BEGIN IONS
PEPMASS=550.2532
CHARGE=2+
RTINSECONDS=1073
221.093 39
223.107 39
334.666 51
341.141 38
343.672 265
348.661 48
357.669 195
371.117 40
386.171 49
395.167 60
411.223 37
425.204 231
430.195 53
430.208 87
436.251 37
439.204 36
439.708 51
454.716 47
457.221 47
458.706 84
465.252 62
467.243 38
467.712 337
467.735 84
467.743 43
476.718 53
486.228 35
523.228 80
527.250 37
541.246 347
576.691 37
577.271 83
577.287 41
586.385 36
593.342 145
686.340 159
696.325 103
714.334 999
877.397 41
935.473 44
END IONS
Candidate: EGSRFHYGF
Assignment confidence: 99%
Modifications: none | Formula: C51H66N14O14 | Monoisotopic mass: 1098.4883 Da | Matched intensity: 66% | Bonds covered: 6 of 8 | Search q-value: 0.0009 | Precursor neutral mass: 1098.492 Da
Identified fragments: 221.09 is int YG | 223.11 is y2 | 348.66 is b6-H2O^2+ | 357.67 is b6^2+ | 386.17 is y3 | 430.20 is b7-H2O^2+ | 430.21 is b4 | 439.20 is b7^2+ | 457.22 is y7^2+ | 458.71 is b8-H2O^2+ | 467.71 is b8^2+ | 476.72 is y8-H2O^2+ | 523.23 is y4 | 541.25 is prec-H2O^2+ | 577.27 is b5 | 686.34 is a6 | 696.33 is b6-H2O | 714.33 is b6 | 877.40 is b7

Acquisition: Material from Mus musculus was analysed. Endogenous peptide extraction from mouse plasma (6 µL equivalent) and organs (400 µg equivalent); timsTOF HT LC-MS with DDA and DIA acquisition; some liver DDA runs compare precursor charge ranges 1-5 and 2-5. Conditions of this sample: material: plasma; extract: endogenous peptide extract. Keep in mind that nobody digested this sample with a protease before measuring it. Acquisition instrument: timsTOF HT.